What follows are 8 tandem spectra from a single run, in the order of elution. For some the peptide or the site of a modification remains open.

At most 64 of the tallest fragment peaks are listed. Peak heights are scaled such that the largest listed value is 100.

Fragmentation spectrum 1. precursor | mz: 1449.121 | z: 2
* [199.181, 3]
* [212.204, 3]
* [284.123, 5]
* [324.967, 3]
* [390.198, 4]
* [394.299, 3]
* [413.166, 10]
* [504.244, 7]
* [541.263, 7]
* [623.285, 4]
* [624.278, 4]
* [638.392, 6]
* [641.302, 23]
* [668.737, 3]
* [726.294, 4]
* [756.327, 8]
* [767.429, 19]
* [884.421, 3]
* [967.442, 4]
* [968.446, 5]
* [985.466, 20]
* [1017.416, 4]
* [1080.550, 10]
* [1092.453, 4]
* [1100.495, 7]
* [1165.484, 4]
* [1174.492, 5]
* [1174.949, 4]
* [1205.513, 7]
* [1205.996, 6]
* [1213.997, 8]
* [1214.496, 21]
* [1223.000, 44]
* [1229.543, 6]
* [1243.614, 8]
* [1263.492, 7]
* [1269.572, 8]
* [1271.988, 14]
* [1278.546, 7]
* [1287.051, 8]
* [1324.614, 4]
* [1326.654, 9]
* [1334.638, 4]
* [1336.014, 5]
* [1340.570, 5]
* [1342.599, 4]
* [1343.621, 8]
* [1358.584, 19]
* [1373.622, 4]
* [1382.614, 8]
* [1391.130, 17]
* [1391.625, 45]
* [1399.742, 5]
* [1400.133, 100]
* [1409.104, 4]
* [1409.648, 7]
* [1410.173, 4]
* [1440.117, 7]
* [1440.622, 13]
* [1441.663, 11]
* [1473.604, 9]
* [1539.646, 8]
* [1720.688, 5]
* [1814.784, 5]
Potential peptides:
1) LLKPGEEPSEYT(ph)DEEDTKDHNKQD, probability 0.90
2) LLKPGEEPS(ph)EYTDEEDTKDHNKQD, probability 0.10
Mods: phosphorylation on T12; Chemical formula: C118H182N31O52P; Calculated mass: 2896.2288 Da; Share of listed intensity explained: 69%
Interpreted peaks (best match): y3 at 390.198, y4 at 504.244, y5 at 641.302, y6 at 756.327, y7 at 884.421, y8 at 985.466, y9 at 1100.495, y10 at 1229.543, y11 at 1358.584, y12 at 1473.604, y21++ at 1271.988, y22++ at 1336.014, b6 at 638.392, b7 at 767.429, b10 at 1080.550, b11 at 1243.614, b13 at 1539.646, b23++ at 1382.614, y5-H2O at 623.285, y5-NH3 at 624.278, y8-H2O at 967.442, y8-NH3 at 968.446, y11-H2O at 1340.570, y20-H3PO4++ at 1174.492, y21-H3PO4++ at 1223.000, y21-NH3++ at 1263.492, y22-H3PO4++ at 1287.051, b12-H3PO4 at 1326.654, b13-H3PO4 at 1441.663, b16-H3PO4 at 1814.784, b22-H3PO4++ at 1269.572, b23-H2O++ at 1373.622, a2 at 199.181, parent-H3PO4++ at 1400.133, parent-H2O++ at 1440.117, parent-NH3++ at 1440.622, internal PGE at 284.123, internal PGEE at 413.166

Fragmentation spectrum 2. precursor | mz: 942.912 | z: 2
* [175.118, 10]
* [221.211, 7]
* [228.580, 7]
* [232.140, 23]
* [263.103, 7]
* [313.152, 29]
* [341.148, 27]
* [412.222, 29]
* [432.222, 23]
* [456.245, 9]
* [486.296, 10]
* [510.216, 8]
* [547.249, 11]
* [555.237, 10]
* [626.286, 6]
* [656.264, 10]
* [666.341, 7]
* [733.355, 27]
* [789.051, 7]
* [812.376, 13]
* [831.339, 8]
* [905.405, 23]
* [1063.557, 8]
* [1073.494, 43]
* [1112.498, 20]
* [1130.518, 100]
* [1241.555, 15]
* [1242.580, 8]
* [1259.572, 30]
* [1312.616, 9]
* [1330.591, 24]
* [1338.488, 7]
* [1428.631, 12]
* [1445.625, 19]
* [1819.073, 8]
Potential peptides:
1) VGD(-h2o)SVDAEGPAGDSVDAEGR, probability 0.65
2) VGDS(-h2o)VDAEGPAGDSVDAEGR, probability 0.20
Interpreted peaks (best match): y1 at 175.118, y2 at 232.140, y4 at 432.222, y5 at 547.249, y7 at 733.355, y9 at 905.405, y11 at 1073.494, y12 at 1130.518, y13 at 1259.572, y14 at 1330.591, y15 at 1445.625, b4 at 341.148, b6 at 555.237, b7 at 626.286, y8-NH3 at 831.339, y12-H2O at 1112.498, y13-H2O at 1241.555, a4 at 313.152

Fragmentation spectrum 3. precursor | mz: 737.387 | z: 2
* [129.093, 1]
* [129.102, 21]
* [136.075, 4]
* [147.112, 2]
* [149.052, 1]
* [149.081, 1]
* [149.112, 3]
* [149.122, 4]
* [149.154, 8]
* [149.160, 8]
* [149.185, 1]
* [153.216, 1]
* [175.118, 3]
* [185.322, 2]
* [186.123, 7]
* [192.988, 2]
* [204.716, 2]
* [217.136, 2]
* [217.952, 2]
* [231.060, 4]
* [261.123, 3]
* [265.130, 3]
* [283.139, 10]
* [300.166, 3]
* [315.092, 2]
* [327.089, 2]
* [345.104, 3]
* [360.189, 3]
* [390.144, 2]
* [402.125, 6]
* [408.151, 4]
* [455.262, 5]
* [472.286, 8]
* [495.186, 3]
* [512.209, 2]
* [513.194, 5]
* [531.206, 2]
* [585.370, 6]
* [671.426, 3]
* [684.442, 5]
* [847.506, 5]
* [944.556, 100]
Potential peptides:
1) DDNGKPYVLPSVR(me), probability 0.50
Interpreted peaks: y4 at 472.286, y5 at 585.370, y6 at 684.442, y7 at 847.506, y8 at 944.556, b2 at 231.060, b3 at 345.104, b4 at 402.125, y4-NH3 at 455.262, b3-H2O at 327.089, b5-H2O at 512.209, b5-NH3 at 513.194, internal GK at 186.123, internal PY at 261.123, internal NGK at 300.166, internal PYV at 360.189, Imm-Y at 136.075

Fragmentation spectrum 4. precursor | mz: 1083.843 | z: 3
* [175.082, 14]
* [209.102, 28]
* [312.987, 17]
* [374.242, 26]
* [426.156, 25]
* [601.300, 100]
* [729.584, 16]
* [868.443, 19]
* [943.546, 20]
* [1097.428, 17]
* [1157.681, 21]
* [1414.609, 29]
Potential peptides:
1) HAGC(cam)PC(cam)VTASMDDIYFEHTISVGQVVNIK with an M+1 precursor, probability 0.60
Interpreted peaks: y3 at 374.242, y9 at 943.546, y11 at 1157.681, b2 at 209.102, b4 at 426.156

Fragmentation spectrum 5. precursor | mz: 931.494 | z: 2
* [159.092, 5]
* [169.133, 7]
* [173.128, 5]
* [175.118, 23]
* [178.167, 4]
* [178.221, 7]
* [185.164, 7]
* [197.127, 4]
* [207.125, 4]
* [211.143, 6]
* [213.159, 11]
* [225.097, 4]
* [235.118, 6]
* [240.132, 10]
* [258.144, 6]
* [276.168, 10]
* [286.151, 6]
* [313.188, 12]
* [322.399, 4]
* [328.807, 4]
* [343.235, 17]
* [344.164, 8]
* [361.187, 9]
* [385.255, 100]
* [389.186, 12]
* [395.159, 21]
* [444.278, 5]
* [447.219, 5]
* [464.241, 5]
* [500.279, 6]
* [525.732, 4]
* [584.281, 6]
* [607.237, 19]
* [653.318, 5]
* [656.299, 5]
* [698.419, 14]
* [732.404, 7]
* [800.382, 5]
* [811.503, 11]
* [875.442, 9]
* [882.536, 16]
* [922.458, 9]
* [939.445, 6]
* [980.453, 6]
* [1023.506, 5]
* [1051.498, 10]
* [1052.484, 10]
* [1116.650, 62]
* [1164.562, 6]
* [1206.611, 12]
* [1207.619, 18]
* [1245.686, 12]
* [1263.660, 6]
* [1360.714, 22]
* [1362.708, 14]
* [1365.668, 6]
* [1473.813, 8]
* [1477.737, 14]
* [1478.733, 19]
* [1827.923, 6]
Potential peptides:
1) ISGMIDEPHAIVVDPLR, probability 0.99
Mods: none; Chemical formula: C82H136N22O25S; Calculated mass: 1860.9768 Da; Share of listed intensity explained: 62%; Termini: one end was not made by the enzyme
Interpreted peaks: y1 at 175.118, y3 at 385.255, y4 at 500.279, y6 at 698.419, y7 at 811.503, y8 at 882.536, y10 at 1116.650, y11 at 1245.686, y12 at 1360.714, y13 at 1473.813, b3 at 258.144, b4 at 389.186, b9 at 980.453, b10 at 1051.498, b11 at 1164.562, b12 at 1263.660, b13 at 1362.708, b14 at 1477.737, b3-H2O at 240.132, a2 at 173.128, a4 at 361.187, internal IV-CO at 185.164, internal PH-CO at 207.125, internal PL at 211.143, internal IV at 213.159, internal PH at 235.118, b14 13C at 1478.733

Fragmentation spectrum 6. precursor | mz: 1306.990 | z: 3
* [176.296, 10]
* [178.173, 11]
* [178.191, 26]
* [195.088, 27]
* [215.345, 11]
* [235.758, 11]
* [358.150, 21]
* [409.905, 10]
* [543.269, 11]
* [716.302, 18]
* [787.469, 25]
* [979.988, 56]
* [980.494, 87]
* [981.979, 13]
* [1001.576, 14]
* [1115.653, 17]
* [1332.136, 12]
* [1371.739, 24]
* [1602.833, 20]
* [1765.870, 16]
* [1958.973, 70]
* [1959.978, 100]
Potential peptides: not identified

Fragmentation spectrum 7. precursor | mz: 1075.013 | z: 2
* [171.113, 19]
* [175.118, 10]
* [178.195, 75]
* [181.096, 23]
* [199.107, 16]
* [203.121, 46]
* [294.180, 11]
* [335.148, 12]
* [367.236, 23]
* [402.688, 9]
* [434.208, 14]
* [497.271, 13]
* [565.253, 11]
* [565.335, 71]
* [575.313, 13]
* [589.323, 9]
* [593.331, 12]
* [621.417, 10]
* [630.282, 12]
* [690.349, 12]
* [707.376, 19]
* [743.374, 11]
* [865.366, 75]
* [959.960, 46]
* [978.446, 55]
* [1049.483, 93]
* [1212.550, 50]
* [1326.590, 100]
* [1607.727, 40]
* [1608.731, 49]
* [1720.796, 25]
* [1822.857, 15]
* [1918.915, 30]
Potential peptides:
1) MVPTIN(-nh3)AINYALGNEMVC(cam)R, probability 0.70
Interpreted peaks: y1 at 175.118, y2 at 335.148, y4 at 565.253, y7 at 865.366, y8 at 978.446, y9 at 1049.483, y10 at 1212.550, y11 at 1326.590, y14 at 1607.727, y15 at 1720.796, y17 at 1918.915, y17++ at 959.960, a2 at 203.121, internal LG at 171.113, internal PT-H2O at 181.096, internal PT at 199.107, internal PTIN(-nh3)AI at 593.331, y14 13C at 1608.731

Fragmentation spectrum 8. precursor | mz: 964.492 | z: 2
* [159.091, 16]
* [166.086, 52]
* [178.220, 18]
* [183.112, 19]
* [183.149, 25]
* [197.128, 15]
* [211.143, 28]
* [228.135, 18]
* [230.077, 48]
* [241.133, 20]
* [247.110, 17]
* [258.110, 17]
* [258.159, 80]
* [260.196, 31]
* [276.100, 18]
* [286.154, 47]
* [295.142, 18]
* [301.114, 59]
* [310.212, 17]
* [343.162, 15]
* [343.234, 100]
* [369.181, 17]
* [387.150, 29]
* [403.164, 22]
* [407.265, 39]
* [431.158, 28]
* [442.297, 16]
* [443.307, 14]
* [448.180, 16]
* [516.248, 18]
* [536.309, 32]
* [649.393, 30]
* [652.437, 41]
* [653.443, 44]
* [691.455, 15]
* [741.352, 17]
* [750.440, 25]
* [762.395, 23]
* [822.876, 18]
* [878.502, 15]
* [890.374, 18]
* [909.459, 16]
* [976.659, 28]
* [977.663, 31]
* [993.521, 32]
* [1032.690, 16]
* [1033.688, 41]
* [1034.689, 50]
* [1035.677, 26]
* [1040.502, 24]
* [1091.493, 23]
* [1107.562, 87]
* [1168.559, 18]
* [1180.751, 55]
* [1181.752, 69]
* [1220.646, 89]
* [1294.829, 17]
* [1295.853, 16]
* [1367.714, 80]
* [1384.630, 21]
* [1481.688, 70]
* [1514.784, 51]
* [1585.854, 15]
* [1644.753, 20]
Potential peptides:
1) INN(deam)AFFLNDQTLEFLK, probability 0.85
2) IN(deam)NAFFLNDQTLEFLK, probability 0.10
Mods: deamidation on N3; Chemical formula: C90H134N20O27; Calculated mass: 1926.9727 Da; Share of listed intensity explained: 31%
Interpreted peaks (best match): y2 at 260.196, y3 at 407.265, y4 at 536.309, y5 at 649.393, y6 at 750.440, y7 at 878.502, y8 at 993.521, y9 at 1107.562, y10 at 1220.646, y11 at 1367.714, y12 at 1514.784, y13 at 1585.854, b2 at 228.135, b3 at 343.162, internal NN(deam)A at 301.114, internal NN(deam)AF at 448.180

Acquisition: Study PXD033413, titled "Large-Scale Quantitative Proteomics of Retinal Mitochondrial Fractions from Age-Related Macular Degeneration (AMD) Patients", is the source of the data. Species sampled: Homo sapiens. Experimental condition: material: retinal pigment epithelium, organelle-enriched fraction; clinical group: early AMD (Minnesota Grading System stage 2). Enzyme used for proteolysis: trypsin. Spectrometer: Orbitrap Fusion Lumos.